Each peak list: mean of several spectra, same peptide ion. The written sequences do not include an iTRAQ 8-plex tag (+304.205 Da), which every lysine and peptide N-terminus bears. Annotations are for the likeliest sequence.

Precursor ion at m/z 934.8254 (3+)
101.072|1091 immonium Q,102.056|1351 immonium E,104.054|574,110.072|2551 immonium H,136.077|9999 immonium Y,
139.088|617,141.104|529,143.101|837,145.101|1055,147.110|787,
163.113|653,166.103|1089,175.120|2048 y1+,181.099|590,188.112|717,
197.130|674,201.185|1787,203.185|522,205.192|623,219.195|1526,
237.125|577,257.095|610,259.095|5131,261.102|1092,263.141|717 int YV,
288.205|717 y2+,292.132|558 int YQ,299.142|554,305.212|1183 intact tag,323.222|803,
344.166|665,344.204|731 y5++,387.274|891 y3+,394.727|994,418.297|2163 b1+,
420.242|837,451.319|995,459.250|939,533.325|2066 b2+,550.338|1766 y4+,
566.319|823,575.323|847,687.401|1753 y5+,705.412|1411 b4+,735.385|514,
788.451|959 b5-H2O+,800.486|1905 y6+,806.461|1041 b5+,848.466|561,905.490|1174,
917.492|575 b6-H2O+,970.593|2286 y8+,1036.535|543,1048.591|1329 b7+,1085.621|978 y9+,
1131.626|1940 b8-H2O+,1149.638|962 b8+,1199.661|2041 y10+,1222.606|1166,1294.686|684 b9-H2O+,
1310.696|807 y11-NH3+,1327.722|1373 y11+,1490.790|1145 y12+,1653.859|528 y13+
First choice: IDTATELTYYQNDGILHYVIR
Posterior probability: 99%
Other candidates: -
PTMs: only the fixed ones | Monoisotopic mass: 2801.4543 Da | Matched intensity: 61% | From protein: Aconitate hydratase A (acnA, P25516) | Protein positions: 867-887 | Taxon: Escherichia coli | Order not fixed by the main ion series: T3-A4, E6-L7, G14-I15

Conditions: organism=Escherichia coli. Fragmentation mode: HCD.